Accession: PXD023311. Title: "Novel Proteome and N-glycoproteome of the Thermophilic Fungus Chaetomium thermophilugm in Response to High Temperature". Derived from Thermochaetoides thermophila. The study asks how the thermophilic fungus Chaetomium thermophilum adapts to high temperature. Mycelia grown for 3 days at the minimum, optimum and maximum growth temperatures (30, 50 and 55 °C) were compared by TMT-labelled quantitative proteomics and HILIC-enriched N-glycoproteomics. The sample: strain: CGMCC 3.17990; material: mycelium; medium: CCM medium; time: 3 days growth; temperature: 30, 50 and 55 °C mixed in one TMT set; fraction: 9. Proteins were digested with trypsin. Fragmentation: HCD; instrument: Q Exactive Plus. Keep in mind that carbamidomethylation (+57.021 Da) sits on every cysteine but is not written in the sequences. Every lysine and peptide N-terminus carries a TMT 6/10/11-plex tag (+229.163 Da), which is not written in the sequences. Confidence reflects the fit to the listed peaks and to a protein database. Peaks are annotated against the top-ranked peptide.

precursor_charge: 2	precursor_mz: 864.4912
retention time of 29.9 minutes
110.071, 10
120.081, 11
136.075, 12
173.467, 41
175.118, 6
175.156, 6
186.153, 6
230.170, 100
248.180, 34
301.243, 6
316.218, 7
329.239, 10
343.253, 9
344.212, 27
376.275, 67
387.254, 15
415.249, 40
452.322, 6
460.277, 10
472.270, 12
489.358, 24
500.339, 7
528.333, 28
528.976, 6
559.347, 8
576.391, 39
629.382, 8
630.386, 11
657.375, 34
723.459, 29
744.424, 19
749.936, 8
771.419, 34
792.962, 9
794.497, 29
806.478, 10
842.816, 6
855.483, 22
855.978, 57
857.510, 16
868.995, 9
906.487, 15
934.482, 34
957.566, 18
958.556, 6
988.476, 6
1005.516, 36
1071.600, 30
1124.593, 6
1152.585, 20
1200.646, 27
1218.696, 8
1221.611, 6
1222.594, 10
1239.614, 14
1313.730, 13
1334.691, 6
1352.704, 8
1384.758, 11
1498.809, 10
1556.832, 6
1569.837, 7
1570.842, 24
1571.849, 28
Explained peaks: 376.275 = y(1), 489.358 = y(2), 576.391 = y(3), 723.459 = y(4), 794.497 = y(5), 957.566 = y(6), 1071.600 = y(7), 1200.646 = y(8), 1313.730 = y(9), 1384.758 = y(10), 344.212 = b(1), 415.249 = b(2), 528.333 = b(3), 657.375 = b(4), 771.419 = b(5), 934.482 = b(6), 1005.516 = b(7), 1152.585 = b(8), 1239.614 = b(9), 1352.704 = b(10), 1221.611 = b(9)-H2O, 1222.594 = b(9)-NH3, 1334.691 = b(10)-H2O, 316.218 = a(1), 387.254 = a(2), 500.339 = a(3), 629.382 = a(4), 906.487 = a(6), 1124.593 = a(8), 855.483 = parent-H2O²⁺, 855.978 = parent-NH3²⁺, 120.081 = imm F, 136.075 = imm Y, 230.170 = intact tag
Assignment: NALENYAFSLK
Certainty: confident
PTMs: only the fixed ones
Precursor error: +1.1 ppm
Intensity explained: 70%
Backbone bonds with an ion: 10 of 10
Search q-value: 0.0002